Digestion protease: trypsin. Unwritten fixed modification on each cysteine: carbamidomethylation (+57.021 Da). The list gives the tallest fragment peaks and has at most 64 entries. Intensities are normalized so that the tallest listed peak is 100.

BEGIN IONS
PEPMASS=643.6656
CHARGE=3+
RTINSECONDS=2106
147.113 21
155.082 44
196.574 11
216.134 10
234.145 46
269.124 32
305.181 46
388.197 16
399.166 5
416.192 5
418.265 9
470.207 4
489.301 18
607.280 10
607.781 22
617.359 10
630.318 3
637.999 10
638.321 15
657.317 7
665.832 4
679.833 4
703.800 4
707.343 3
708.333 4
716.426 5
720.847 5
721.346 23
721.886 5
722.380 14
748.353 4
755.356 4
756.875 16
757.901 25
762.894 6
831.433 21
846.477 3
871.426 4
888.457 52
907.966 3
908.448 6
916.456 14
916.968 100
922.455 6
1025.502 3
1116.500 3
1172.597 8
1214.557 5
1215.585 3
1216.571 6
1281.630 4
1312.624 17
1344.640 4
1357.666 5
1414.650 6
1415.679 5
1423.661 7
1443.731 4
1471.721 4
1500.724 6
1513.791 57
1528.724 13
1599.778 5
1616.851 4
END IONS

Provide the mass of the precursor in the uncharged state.
1927.975 Da; that is (m/z − 1.00728) times 3.

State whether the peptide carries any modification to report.
No modification to report.

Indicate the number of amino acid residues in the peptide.
Number of residues: 18.

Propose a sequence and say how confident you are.
PGNFANRPTEEVQAIASK
Reliability: 99%

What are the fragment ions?
147.113 is y1, 155.082 is b2, 216.134 is y2-H2O, 234.145 is y2, 269.124 is b3, 305.181 is y3, 388.197 is a4, 399.166 is b4-NH3, 416.192 is b4, 418.265 is y4, 470.207 is b5-NH3, 489.301 is y5, 607.280 is b11++, 617.359 is y6, 637.999 is precursor-NH3+++, 716.426 is y7, 720.847 is b13++, 721.886 is y13++, 907.966 is y17-NH3++, 916.456 is y17++, 1172.597 is y11, 1312.624 is b12, 1423.661 is b13-NH3, 1513.791 is y14

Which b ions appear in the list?
b2, b3, b4, b11, b12 and b13.

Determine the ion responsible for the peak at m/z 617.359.
The peak at m/z 617.359 is the ion y6, which here means the last 6 residues (QAIASK), charge 1+.

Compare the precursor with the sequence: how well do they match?
We calculate m/z 643.6657, so the error is -0.1 ppm.

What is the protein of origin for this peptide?
Conidiation-specific protein 10 (SMACR_03018, A0A8S8ZJL9), residues 9 to 26.